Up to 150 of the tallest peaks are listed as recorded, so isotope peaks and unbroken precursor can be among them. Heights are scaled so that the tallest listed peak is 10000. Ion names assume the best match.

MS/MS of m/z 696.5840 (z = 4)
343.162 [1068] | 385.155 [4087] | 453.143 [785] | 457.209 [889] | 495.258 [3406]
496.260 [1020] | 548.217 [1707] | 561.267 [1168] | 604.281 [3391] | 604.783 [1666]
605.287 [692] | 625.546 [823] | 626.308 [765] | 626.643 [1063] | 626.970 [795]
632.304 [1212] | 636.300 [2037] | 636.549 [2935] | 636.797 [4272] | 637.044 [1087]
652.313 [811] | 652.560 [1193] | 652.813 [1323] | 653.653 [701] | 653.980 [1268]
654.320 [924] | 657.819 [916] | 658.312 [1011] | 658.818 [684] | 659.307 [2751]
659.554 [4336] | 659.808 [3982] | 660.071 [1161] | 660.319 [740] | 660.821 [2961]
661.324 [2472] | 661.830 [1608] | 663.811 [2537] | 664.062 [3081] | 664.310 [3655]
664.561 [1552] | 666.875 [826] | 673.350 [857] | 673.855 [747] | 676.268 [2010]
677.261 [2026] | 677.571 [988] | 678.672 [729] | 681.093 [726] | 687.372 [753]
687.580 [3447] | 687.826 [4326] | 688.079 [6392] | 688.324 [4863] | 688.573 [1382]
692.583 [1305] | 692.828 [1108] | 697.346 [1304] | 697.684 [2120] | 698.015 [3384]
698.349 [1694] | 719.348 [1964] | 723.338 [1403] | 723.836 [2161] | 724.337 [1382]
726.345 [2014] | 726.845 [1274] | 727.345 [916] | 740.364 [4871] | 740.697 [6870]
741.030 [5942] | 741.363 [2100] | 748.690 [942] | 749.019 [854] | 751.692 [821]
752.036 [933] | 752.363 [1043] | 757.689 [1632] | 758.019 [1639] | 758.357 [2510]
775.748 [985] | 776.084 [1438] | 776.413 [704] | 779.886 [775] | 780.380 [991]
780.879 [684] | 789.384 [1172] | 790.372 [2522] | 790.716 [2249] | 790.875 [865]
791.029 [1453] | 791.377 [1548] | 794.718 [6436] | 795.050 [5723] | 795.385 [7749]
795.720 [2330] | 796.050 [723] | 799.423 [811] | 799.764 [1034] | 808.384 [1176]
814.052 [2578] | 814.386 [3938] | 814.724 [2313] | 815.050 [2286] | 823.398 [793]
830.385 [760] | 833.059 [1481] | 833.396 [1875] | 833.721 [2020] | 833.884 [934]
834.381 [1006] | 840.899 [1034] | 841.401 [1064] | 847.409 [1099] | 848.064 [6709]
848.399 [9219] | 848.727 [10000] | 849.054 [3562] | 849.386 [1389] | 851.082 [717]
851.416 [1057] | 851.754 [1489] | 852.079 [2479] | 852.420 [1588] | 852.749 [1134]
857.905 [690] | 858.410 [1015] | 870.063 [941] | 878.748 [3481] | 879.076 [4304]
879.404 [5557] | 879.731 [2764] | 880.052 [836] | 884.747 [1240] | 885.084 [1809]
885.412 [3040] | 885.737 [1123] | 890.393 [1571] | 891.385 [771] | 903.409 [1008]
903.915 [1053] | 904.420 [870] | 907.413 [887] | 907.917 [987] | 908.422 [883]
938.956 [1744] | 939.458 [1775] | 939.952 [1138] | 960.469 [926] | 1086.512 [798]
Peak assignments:
495.258	y4
719.348	y6
847.409	y7
604.281	y10 2+
660.821	y11 2+
726.345	y12 2+
790.372	y13 2+
840.899	y14 2+
938.956	y16 2+
626.308	y16 3+
740.364	y19 3+
794.718	y20 3+
848.064	y21 3+
636.300	y21 4+
907.413	b7
884.747	b22 3+
830.385	y7-NH3
652.313	y11-NH3 2+
385.155	b3-NH3
548.217	b4-NH3
676.268	b5-H2O
677.261	b5-NH3
890.393	b7-NH3
1086.512	b9-NH3
657.819	b11-H2O 2+
658.312	b11-NH3 2+
723.338	b12-H2O 2+
723.836	b12-NH3 2+
779.886	b13-H2O 2+
780.380	b13-NH3 2+
823.398	b14-H2O 2+
903.409	b15-H2O 2+
453.143	int. C(cam)YE
496.260	y4 isotope
604.783	y10 2+ isotope
605.287	y10 2+ 2nd isotope
626.643	y16 3+ isotope
636.549	y21 4+ isotope
636.797	y21 4+ 2nd isotope
637.044	y21 4+ 3rd isotope
658.818	b11-NH3 2+ isotope
661.324	y11 2+ isotope
661.830	y11 2+ 2nd isotope
724.337	b12-NH3 2+ isotope
726.845	y12 2+ isotope
727.345	y12 2+ 2nd isotope
740.697	y19 3+ isotope
741.030	y19 3+ 2nd isotope
741.363	y19 3+ 3rd isotope
780.879	b13-NH3 2+ isotope
790.875	y13 2+ isotope
791.377	y13 2+ 2nd isotope
795.050	y20 3+ isotope
795.385	y20 3+ 2nd isotope
795.720	y20 3+ 3rd isotope
841.401	y14 2+ isotope
848.399	y21 3+ isotope
848.727	y21 3+ 2nd isotope
885.084	b22 3+ isotope
885.412	b22 3+ 2nd isotope
903.915	b15-H2O 2+ isotope
904.420	b15-H2O 2+ 2nd isotope
908.422	b7 isotope
939.458	y16 2+ isotope
939.952	y16 2+ 2nd isotope
Match: QIC(cam)YEGRPVTQMLSC(cam)LQSHPEHI
Chance of being right: 99%
Modified residues: carbamidomethylation on C3 and carbamidomethylation on C15
Formula: C118H187N35O37S3
Calculated mass: 2782.2989 Da
Precursor mass error: +2.9 ppm
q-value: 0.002
Taxon: Mus musculus
Precursor neutral mass: 2782.307 Da

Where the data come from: The sample was taken from Mus musculus. Experimental condition: run type: fraction series; strain: C57BL/6; material: cerebellum; extract: synaptosome fraction; treatment: DSSO cross-linking; fraction: SCX fraction 18. Protease used: trypsin. Measured on LTQ Orbitrap Elite (CID).